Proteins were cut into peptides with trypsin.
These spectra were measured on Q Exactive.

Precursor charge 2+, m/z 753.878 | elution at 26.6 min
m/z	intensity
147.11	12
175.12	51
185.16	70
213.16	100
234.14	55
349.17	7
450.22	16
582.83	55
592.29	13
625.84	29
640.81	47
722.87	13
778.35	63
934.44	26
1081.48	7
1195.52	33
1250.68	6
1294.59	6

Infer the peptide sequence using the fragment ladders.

A precursor at m/z 753.878 with charge 2+ means a neutral mass of 1505.741 Da.

The y series goes from the C-terminus, and its starting value is water plus a proton (19.018):
y1 147.11: +128.09 = K
y2 234.14: +87.03 = S
y3 349.17: +115.03 = D
y4 450.22: +101.05 = T
y6 592.29: +142.07 = a mass that would fit A + A
y ion 778.35: +186.06 = possibly W, or A + D, or E + G (order not shown)
y ion 934.44: +156.09 = possibly R, or G + V (order not shown)
y ion 1081.48: +147.04 = M(+15.99)
y ion 1195.52: +114.04 = N
y ion 1294.59: +99.07 = V
Going from the last y ion to the whole peptide (MH+): 212.16 = possibly L/I + V (order not shown)

What the steps support is <gap 212.16>VNM(ox)<gap 156.09><gap 186.06><gap 142.07>TDSK; they leave the rest open.

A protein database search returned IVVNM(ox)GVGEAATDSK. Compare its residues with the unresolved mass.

IV weighs 212.152, for the gap of 212.16.
GV weighs 156.090, for the gap of 156.09.
GE weighs 186.064, for the gap of 186.06.
AA weighs 142.074, for the gap of 142.07.
Whole peptide: calculated 1505.740 Da, measured 1505.741.

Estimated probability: 99%
Identified fragments: 147.11 [y1]; 234.14 [y2]; 349.17 [y3]; 450.22 [y4]; 592.29 [y6]; 778.35 [y8]; 934.44 [y10]; 1081.48 [y11]; 1195.52 [y12]; 1294.59 [y13]; 213.16 [b2]; 185.16 [a2]